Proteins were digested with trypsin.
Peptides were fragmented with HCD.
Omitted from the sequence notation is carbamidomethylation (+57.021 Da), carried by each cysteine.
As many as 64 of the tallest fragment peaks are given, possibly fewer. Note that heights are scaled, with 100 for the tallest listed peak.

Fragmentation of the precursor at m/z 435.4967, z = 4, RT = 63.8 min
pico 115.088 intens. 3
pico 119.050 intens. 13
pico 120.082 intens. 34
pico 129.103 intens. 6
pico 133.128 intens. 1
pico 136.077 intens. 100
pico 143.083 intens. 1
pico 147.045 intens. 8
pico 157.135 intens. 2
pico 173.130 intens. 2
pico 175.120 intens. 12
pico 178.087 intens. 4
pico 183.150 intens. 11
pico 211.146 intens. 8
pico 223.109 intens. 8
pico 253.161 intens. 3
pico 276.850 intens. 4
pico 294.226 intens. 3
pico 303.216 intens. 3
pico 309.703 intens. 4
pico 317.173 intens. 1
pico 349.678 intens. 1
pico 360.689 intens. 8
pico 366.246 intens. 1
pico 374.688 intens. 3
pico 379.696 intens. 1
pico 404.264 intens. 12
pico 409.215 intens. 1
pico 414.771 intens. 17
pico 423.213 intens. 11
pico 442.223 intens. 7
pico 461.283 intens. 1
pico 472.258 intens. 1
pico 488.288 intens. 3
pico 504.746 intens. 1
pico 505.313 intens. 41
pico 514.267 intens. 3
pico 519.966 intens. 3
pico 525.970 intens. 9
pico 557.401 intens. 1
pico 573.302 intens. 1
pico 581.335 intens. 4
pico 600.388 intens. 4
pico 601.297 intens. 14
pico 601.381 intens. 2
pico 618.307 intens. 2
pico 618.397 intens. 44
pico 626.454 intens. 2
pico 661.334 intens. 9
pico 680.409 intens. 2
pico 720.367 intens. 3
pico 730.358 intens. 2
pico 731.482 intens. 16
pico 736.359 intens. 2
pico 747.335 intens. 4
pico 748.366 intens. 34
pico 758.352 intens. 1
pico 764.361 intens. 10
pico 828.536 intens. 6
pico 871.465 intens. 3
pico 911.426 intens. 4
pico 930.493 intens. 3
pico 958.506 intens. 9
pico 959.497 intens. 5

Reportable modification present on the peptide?
Negative.

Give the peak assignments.
imm(F) at 120.08 | imm(Y) at 136.08 | y1 at 175.12 | internal PL-28 at 183.15 | internal PL at 211.15 | a2 at 223.11 | y4^2 at 253.16 | y7^3 at 276.85 | y2 at 303.22 | y5^2 at 309.70 | y6^2 at 366.25 | y3 at 404.26 | y7^2 at 414.77 | internal SLRD at 472.26 | y4-17 at 488.29 | b8^2 at 504.75 | y4 at 505.31 | internal LRDE at 514.27 | y13^3 at 525.97 | y5-18 at 600.39 | y5 at 618.40 | y6 at 731.48 | b6-17 at 747.34 | b6 at 764.36 | y7 at 828.54 | b7 at 911.43

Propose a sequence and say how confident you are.
YSLRDEFPLLTTKR
Reliability: secure, 99%

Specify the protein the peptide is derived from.
Thymidylate synthase (TYMS, P04818), residues 65 to 78.

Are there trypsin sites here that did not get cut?
The enzyme failed to cut after R4 and K13, giving a count of 2.

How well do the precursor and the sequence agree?
Expected m/z 435.4926; deviation +9.4 ppm.